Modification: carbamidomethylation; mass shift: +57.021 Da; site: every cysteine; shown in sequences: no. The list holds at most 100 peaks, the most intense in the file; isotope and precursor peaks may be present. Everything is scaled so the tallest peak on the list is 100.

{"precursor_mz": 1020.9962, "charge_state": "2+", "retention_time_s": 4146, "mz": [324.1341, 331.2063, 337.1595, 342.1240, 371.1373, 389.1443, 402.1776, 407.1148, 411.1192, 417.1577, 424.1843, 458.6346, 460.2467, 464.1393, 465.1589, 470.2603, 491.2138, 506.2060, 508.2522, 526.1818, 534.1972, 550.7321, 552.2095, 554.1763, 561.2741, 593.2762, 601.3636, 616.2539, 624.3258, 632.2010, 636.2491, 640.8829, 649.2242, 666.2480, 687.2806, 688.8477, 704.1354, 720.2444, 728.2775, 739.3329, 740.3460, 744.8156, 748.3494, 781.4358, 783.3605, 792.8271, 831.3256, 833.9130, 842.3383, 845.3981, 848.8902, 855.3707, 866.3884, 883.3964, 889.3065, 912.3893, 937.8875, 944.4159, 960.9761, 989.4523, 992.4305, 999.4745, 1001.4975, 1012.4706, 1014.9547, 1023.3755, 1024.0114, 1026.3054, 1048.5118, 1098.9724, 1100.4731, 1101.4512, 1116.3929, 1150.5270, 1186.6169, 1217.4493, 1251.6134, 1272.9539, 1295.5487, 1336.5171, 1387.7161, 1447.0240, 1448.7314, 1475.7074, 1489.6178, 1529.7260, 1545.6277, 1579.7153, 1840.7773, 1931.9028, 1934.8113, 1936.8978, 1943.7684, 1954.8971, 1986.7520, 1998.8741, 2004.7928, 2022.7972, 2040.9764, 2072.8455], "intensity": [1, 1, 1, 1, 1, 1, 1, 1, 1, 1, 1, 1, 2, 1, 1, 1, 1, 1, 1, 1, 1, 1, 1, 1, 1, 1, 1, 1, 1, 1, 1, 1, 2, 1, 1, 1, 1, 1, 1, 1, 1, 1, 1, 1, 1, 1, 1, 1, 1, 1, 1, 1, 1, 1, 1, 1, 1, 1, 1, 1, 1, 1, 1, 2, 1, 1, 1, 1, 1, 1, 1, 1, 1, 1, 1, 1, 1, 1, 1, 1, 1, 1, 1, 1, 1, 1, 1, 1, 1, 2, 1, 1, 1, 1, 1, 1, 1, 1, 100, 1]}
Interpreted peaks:
mz,ion
601.3636,y6
1186.6169,y11
1448.7314,y13
337.1595,b3
593.2762,b5
740.3460,b6
855.3707,b7
912.3893,b8
1012.4706,precursor-NH3^2
2040.9764,precursor
Interpretation: AHQQQFDGWVNEALAAQK, toss-up, 60%

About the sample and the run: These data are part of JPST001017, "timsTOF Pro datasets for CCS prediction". The sample comes from Escherichia coli. Sample conditions: run type: fraction series; extract: tryptic digest, SCX StageTip fractionation; fraction: SCX fraction 1. The protease used was trypsin. What were the spectra measured on? timsTOF Pro.